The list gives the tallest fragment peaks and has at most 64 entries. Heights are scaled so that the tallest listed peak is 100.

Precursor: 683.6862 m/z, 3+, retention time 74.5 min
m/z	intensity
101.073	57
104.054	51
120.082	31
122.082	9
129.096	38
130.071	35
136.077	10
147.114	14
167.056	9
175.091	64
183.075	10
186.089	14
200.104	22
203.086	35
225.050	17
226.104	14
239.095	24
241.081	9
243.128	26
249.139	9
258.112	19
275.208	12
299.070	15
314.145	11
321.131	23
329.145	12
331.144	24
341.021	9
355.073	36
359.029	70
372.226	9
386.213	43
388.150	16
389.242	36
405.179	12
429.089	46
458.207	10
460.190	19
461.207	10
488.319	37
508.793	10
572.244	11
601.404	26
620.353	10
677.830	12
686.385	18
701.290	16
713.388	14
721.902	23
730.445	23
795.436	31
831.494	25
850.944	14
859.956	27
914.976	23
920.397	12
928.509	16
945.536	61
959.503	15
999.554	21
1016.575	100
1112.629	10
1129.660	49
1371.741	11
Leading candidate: MAQEFANQLANTEIVNKK
Match probability: 99%
Not ruled out: -
Modified residues: none; Molecular formula: C88H145N25O29S; Error: +0.3 ppm; Share of listed intensity explained: 58%; Bonds covered: 15 of 17; Organism: Paramecium tetraurelia; Measured neutral mass: 2048.037 Da; Residues the ladder does not order: N7-Q8, V15-N16
Fragment ions: 147.114 -> y1, 275.208 -> y2, 488.319 -> y4, 601.404 -> y5, 730.445 -> y6, 831.494 -> y7, 945.536 -> y8, 1016.575 -> y9, 508.793 -> y9 2+, 1129.660 -> y10, 686.385 -> y12 2+, 721.902 -> y13 2+, 795.436 -> y14 2+, 859.956 -> y15 2+, 959.503 -> y17 2+, 203.086 -> b2, 331.144 -> b3, 460.190 -> b4, 920.397 -> b8, 372.226 -> y3-NH3, 928.509 -> y8-NH3, 999.554 -> y9-NH3, 1112.629 -> y10-NH3, 620.353 -> y11-H2O 2+, 713.388 -> y13-NH3 2+, 850.944 -> y15-H2O 2+, 914.976 -> y16-H2O 2+, 175.091 -> a2, 186.089 -> AN internal, 200.104 -> AQ internal, 314.145 -> ANQ internal, 329.145 -> AQE internal, 405.179 -> QEF internal, 104.054 -> imm. M, 120.082 -> imm. F

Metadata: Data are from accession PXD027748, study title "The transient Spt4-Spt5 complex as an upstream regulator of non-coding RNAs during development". Species sampled: Paramecium tetraurelia. The study examines the role of the Spt4-Spt5 elongation complex in germline non-coding transcription during meiosis in Paramecium tetraurelia. Cells expressing 3xFLAG-tagged Spt4mB or Spt5m, and control cells, were harvested at the start of the sexual cycle, and anti-FLAG pull-downs were analysed by mass spectrometry to identify interacting proteins. Sample conditions: material: whole-cell extract; time: beginning of sexual cycle (meiosis); medium: WGP medium, then starved; extract: anti-FLAG immunoprecipitate. The peptides come from proteins digested with trypsin. Spectra from Q Exactive.